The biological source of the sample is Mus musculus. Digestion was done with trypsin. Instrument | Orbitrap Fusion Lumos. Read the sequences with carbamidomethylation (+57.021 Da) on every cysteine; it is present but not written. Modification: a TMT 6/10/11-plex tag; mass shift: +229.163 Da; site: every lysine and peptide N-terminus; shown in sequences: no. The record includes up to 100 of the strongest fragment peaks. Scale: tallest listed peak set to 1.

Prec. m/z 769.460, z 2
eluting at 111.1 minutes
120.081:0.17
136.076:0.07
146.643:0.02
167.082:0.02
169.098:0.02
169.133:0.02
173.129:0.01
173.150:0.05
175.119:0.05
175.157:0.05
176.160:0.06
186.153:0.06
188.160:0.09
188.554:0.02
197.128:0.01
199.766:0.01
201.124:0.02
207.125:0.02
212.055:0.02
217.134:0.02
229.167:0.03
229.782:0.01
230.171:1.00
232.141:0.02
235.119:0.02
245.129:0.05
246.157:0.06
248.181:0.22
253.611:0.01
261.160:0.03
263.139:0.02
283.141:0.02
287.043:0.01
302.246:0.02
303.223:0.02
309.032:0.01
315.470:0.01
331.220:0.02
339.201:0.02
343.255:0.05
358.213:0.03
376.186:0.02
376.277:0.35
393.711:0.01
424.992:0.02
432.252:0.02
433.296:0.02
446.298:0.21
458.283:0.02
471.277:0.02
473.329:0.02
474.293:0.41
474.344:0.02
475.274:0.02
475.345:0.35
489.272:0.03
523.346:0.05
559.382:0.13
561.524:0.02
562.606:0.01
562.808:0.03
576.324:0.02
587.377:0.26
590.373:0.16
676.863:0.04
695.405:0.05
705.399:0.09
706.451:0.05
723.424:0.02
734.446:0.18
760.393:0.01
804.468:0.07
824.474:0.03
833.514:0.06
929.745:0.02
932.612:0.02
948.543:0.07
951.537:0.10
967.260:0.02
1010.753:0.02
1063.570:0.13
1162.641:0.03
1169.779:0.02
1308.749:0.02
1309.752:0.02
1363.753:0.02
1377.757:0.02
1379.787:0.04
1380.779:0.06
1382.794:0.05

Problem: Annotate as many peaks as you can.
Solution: y1 +K 376.277, y2 +V 475.345, y3 +D 590.373, y4 +D 705.399, y5 +V 804.468, y6 +F 951.537, b2 +PF 474.293, b3 +I 587.377, b4 +F 734.446, b5 +V 833.514, b6 +D 948.543, b7 +D 1063.570, b8 +V 1162.641, a2 446.298, a3 559.382, a4 706.451, internal FI 261.160, immonium F 120.081, cleaved tag 230.171

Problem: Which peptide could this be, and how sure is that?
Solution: PFIFVDDVK (0.99)